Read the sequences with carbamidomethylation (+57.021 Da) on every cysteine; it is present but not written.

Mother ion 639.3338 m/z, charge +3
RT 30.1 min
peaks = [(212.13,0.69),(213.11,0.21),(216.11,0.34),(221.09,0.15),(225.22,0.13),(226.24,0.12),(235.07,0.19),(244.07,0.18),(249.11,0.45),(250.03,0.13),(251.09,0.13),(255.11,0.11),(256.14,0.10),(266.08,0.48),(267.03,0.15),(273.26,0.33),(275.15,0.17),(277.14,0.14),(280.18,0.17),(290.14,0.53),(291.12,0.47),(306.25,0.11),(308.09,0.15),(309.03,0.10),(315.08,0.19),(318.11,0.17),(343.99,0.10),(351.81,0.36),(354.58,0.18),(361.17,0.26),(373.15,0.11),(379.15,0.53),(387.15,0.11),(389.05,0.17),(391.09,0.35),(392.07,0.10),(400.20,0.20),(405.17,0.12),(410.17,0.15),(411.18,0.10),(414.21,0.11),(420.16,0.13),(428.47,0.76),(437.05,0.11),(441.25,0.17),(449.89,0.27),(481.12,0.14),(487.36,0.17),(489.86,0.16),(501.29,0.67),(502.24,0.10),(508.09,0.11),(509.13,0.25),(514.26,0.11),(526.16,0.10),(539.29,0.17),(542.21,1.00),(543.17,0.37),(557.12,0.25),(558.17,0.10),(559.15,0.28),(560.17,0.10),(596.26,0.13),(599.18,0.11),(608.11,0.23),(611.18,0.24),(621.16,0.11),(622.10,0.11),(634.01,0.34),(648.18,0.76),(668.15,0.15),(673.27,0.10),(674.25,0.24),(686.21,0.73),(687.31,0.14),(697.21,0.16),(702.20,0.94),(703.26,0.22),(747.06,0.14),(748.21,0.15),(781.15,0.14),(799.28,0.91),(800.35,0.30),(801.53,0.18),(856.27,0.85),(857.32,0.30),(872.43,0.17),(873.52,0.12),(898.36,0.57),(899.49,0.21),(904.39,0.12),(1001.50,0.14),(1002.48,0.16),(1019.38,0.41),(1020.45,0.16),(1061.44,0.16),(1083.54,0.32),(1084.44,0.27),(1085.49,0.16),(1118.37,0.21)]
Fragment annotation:
542.21  y10²⁺
648.18  y12²⁺
216.11  b2
273.26  b3
1083.54  y10
1084.44  y10+i
275.15  y2
487.36  y4
872.43  y8
873.52  y8+i
255.11  b3-H2O
673.27  y6
Potential peptides:
  TNGYSVPNPNAQADVIKK	very high
Molecular formula: C83H134N24O28; Mass error: -0.2 ppm; Residues whose order the peaks leave open: T1-N2, Y4-V6, P7-N8, P9-N10, A11-Q12, A13-D14, V15-I16

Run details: Organism of origin: Bacillus subtilis subsp. subtilis NCIB 3610 = ATCC 6051 = DSM 10. Sample details: strain: NCIB 3610; material: pellicle biofilm cells; time: 32 h. The protease here was trypsin. Fragmentation was carried out by HCD. Fragments were measured at unit resolution, so match them within 0.5 m/z.